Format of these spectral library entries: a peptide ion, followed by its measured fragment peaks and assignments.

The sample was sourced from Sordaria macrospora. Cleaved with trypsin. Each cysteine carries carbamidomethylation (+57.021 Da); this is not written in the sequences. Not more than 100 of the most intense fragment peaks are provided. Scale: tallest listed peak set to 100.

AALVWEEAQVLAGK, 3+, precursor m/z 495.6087
[115.084, 36]
[127.087, 10]
[129.066, 5] internal AG
[129.103, 21] y1-H2O
[130.050, 4]
[130.086, 7] y1-NH3
[132.081, 6]
[143.081, 36] b2
[147.113, 17] y1
[157.133, 6] internal AL-CO
[159.091, 47] W immonium
[170.060, 19]
[183.077, 7]
[183.112, 6]
[185.129, 8] internal AL
[185.165, 33] internal LV-CO
[187.087, 9]
[200.103, 21] internal AQ
[200.138, 3] internal QV-CO
[204.134, 63] y2
[211.144, 19]
[213.159, 18] internal LV
[216.102, 11]
[225.102, 3]
[228.134, 7] internal QV
[241.081, 4] internal EE-H2O
[253.097, 3]
[256.165, 91] b3
[258.161, 10] internal VW-CO
[259.093, 7] internal EE
[259.123, 26]
[271.107, 5]
[275.171, 95] y3
[284.196, 5] internal ALV
[286.154, 17] internal VW
[288.132, 11] internal WE-CO
[299.104, 11]
[299.179, 11]
[311.132, 11]
[312.119, 3]
[316.128, 26] internal WE
[324.192, 10]
[327.239, 19] a4
[329.150, 9]
[335.200, 3] y7-NH3++
[341.218, 4] internal QVL
[353.219, 3]
[355.234, 27] b4
[371.239, 16]
[388.255, 100] y4
[395.228, 4]
[397.227, 4]
[410.201, 5]
[412.255, 7] internal AQVL
[415.199, 4] internal VWE
[427.161, 3] internal WEE-H2O
[428.145, 8]
[428.218, 7]
[440.181, 3]
[442.242, 4]
[445.172, 20] internal WEE
[458.197, 3]
[470.279, 3] internal ALVW
[484.274, 4]
[487.323, 80] y5
[498.195, 3]
[513.315, 3] a5
[516.208, 6] internal WEEA
[528.282, 3] internal LVWE
[533.238, 3]
[539.244, 3]
[541.313, 16] b5
[548.275, 3]
[557.272, 12]
[597.366, 12]
[598.356, 39] y6-NH3
[599.348, 3]
[615.275, 3]
[615.379, 39] y6
[625.334, 3]
[627.241, 3]
[644.262, 3]
[652.335, 3]
[669.387, 7] y7-NH3
[670.349, 18] b6
[686.421, 45] y7
[728.358, 10]
[743.331, 3]
[771.383, 4]
[797.459, 13] y8-H2O
[798.428, 4] y8-NH3
[799.397, 18] b7
[815.459, 49] y8
[870.432, 5] b8
[926.484, 10] y9-H2O
[944.505, 37] y9
[945.491, 7]
[998.486, 3] b9
[1130.584, 15] y10
[1313.636, 11]
Confidence: 99%

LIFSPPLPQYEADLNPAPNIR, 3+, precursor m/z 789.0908
[169.093, 3]
[173.091, 1] internal EA-CO
[175.119, 5] y1
[183.111, 1]
[183.148, 1] internal PL-CO
[185.128, 2]
[187.144, 1]
[197.121, 2]
[199.180, 21] a2
[201.088, 1] internal EA
[201.123, 1]
[207.113, 1] internal FS-CO
[211.143, 1] internal PL
[212.103, 2] internal NP
[215.138, 1]
[226.118, 10] internal PQ
[227.175, 18] b2
[228.134, 2] internal LN
[235.107, 4] internal FS
[264.134, 1] internal SPP-H2O
[280.199, 2]
[282.146, 1] internal SPP
[290.114, 1]
[293.113, 2] internal YE
[301.837, 1]
[308.196, 15] internal PPL
[325.185, 2] internal LNP
[330.179, 2]
[374.244, 4] b3
[389.180, 3] internal PQY
[395.227, 2] internal SPPL
[421.279, 2]
[423.270, 3]
[445.273, 1]
[461.274, 2] b4
[476.250, 1]
[479.175, 2] internal YEAD
[482.270, 5] y4-NH3
[490.229, 1]
[499.297, 29] y4
[518.223, 6] internal PQYE
[533.307, 3] internal PPLPQ
[542.294, 2]
[570.333, 6] y5
[589.262, 2] internal PQYEA
[604.305, 2]
[615.382, 1]
[650.360, 3] y6-NH3
[655.375, 4] b6
[667.387, 100] y6
[686.415, 1]
[704.284, 18] internal PQYEAD
[736.405, 2]
[747.378, 4]
[750.452, 5] b7-H2O
[768.467, 16] b7
[781.431, 31] y7
[787.458, 4]
[792.395, 6]
[799.384, 1]
[799.898, 2]
[817.360, 2]
[825.406, 3]
[849.429, 1]
[864.414, 7]
[894.517, 8] y8
[895.507, 5]
[896.450, 1]
[900.476, 1]
[914.409, 4]
[917.504, 2]
[921.438, 21]
[931.408, 7]
[953.009, 5]
[953.495, 14]
[994.568, 1]
[1009.539, 7] y9
[1010.528, 4]
[1011.475, 20]
[1030.585, 1]
[1050.483, 6]
[1051.501, 6]
[1080.575, 9] y10
[1098.520, 1]
[1124.556, 2]
[1163.576, 1]
[1209.613, 6] y11
[1221.586, 1]
[1238.597, 2]
[1264.593, 1]
[1265.613, 2]
[1372.662, 5]
[1472.732, 3]
[1581.738, 1]
[1597.754, 3]
[1598.801, 6]
[1808.931, 2]
Confidence: 99%

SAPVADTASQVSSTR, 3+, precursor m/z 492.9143
[105.066, 4]
[110.071, 1]
[129.066, 3]
[129.102, 2]
[131.082, 25] a2
[159.076, 13] b2
[169.133, 21] internal PV-CO
[173.092, 2] internal TA
[175.119, 7] y1
[181.060, 1]
[183.112, 2]
[197.128, 14] internal PV
[198.087, 4] internal SQ-H2O
[216.098, 11] internal SQ
[246.156, 2]
[256.129, 4] b3
[259.139, 4] y2-NH3
[264.145, 2]
[268.165, 7] internal APV
[269.138, 4]
[270.108, 3] internal ADT-H2O
[276.165, 2] y2
[278.142, 5]
[288.119, 2] internal ADT
[315.166, 1] internal SQV
[321.165, 5]
[321.659, 5]
[337.185, 2] b4-H2O
[339.177, 1]
[341.145, 2]
[350.664, 3]
[355.198, 2] b4
[363.198, 15] y3
[365.180, 2]
[374.185, 3] y7-NH3++
[383.192, 25] internal PVAD
[408.222, 2] b5-H2O
[426.233, 2] b5
[432.219, 3] y4-H2O
[433.204, 2] y4-NH3
[438.232, 1]
[450.230, 100] y4
[466.229, 10]
[484.239, 12] internal PVADT
[531.289, 2] y5-H2O
[533.016, 2]
[537.268, 6]
[549.298, 66] y5
[555.276, 13] internal PVADTA
[606.294, 4]
[624.299, 23] b7-H2O
[641.325, 3]
[642.310, 8] b7
[659.340, 14] y6-H2O
[660.330, 13] y6-NH3
[677.356, 17] y6
[695.342, 3]
[713.345, 3] b8
[729.351, 3]
[734.353, 2]
[746.375, 2] y7-H2O
[747.362, 5] y7-NH3
[752.359, 11]
[764.388, 24] y7
[770.369, 9]
[835.429, 6] y8
[936.471, 5] y9
[1033.480, 1] y10-H2O
[1051.499, 6] y10
[1101.532, 2]
[1104.509, 2]
[1122.542, 11] y11
[1221.608, 1] y12
[1283.626, 8]
[1663.812, 2]
Confidence: 99%

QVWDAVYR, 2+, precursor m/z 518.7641
[72.080, 25] V immonium
[74.060, 2]
[83.061, 4]
[84.045, 8] Q-NH3 immonium
[84.081, 10]
[86.097, 34]
[101.071, 9] a1
[102.056, 3]
[110.071, 5]
[120.081, 43]
[129.066, 2]
[129.102, 20]
[130.086, 4]
[132.080, 3]
[136.075, 16] Y immonium
[143.118, 3]
[147.113, 6]
[155.118, 5]
[157.133, 1]
[159.091, 49] W immonium
[162.091, 3]
[170.060, 7]
[175.119, 21] y1
[182.129, 52]
[183.112, 41]
[185.165, 3]
[187.087, 10]
[199.180, 3]
[200.139, 52] a2
[201.123, 3]
[202.086, 1]
[207.113, 5]
[210.123, 30] b2-H2O
[211.107, 5] b2-NH3
[226.155, 3]
[228.134, 13] b2
[235.108, 2]
[244.165, 15]
[258.144, 1]
[259.123, 7]
[272.172, 1]
[275.173, 3]
[285.086, 9]
[286.140, 3] internal DAV
[299.062, 3]
[302.113, 13] internal WD
[315.177, 3]
[321.154, 9] y2-NH3
[338.182, 21] y2
[356.124, 1]
[369.191, 2]
[373.149, 6] internal WDA
[396.202, 2] b3-H2O
[397.186, 2] b3-NH3
[405.201, 1] y6++
[420.223, 1] y3-NH3
[426.211, 2]
[437.250, 18] y3
[444.221, 1]
[508.287, 61] y4
[509.758, 29] p-H2O++
[511.228, 6] b4-H2O
[512.211, 8] b4-NH3
[559.321, 1]
[582.263, 3] b5-H2O
[605.306, 1] y5-H2O
[606.285, 3] y5-NH3
[623.313, 61] y5
[633.296, 1]
[644.351, 2]
[678.320, 1]
[681.332, 2] b6-H2O
[715.399, 1]
[745.392, 3]
[791.395, 3]
[792.369, 27] y6-NH3
[808.431, 1]
[809.391, 100] y6
[825.342, 4]
[908.461, 5] y7
[920.469, 2]
Confidence: 99%

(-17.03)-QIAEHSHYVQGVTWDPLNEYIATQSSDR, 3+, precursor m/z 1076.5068
[244.092, 2] internal NE
[258.146, 1] internal GVT
[260.138, 2] internal TW-CO
[285.087, 1]
[285.155, 2] internal VQG
[288.134, 3] internal TW
[302.114, 2] internal WD
[325.186, 7] internal PLN
[326.171, 1] internal DPL
[377.178, 3] y3
[393.678, 2] b7++
[403.160, 10] internal TWD
[407.154, 2] internal NEY
[426.229, 2]
[440.214, 2] internal DPLN
[454.229, 10] internal PLNE
[464.209, 8] y4
[475.211, 5] b8++
[534.268, 1] a5
[559.248, 1]
[562.261, 5] b5
[569.258, 2]
[592.269, 8] y5
[600.269, 2]
[631.284, 1] b6-H2O
[649.293, 5] b6
[669.297, 2]
[687.305, 3]
[693.315, 22] y6
[730.371, 3] internal PLNEYI
[732.317, 1]
[738.342, 1]
[746.337, 1] y7-H2O
[758.354, 3] a7
[764.353, 50] y7
[768.340, 5] b7-H2O
[786.353, 12] b7
[801.384, 2] b14-H2O++
[809.372, 2]
[856.378, 2]
[859.401, 1]
[877.436, 34] y8
[894.909, 1]
[916.414, 2] b16++
[916.928, 2]
[921.421, 9] a8
[949.414, 24] b8
[1020.480, 6]
[1030.480, 4] b9-H2O
[1040.499, 40] y9
[1048.480, 40] b9
[1091.518, 2]
[1092.500, 2]
[1095.495, 1]
[1151.531, 2] y10-H2O
[1152.517, 2] y10-NH3
[1169.540, 25] y10
[1176.536, 46] b10
[1215.546, 3] b11-H2O
[1233.566, 63] b11
[1266.573, 3]
[1267.544, 1]
[1283.582, 41] y11
[1285.565, 2]
[1287.611, 1]
[1294.550, 2]
[1304.633, 19] a12
[1310.580, 1]
[1315.607, 2] b12-NH3
[1332.629, 46] b12
[1389.641, 4]
[1396.667, 6] y12
[1407.647, 4]
[1408.620, 2]
[1415.668, 34] b13-H2O
[1433.672, 19] b13
[1475.700, 4] y13-H2O
[1476.703, 9] y13-NH3
[1477.683, 3]
[1493.721, 100] y13
[1495.700, 4]
[1557.742, 3]
[1591.752, 6] a14
[1592.714, 2]
[1601.738, 3] b14-H2O
[1608.747, 24] y14
[1619.759, 6] b14
[1716.756, 2]
[1716.792, 6]
[1717.739, 2]
[1734.783, 76] b15
[1736.718, 3]
[1794.851, 4]
[1795.817, 5]
[1813.818, 2] b16-H2O
[1894.876, 4]
[1926.905, 1] b17-H2O
[1944.889, 2]
[2170.963, 2] b19-NH3
[2188.003, 12] b19
Confidence: 99%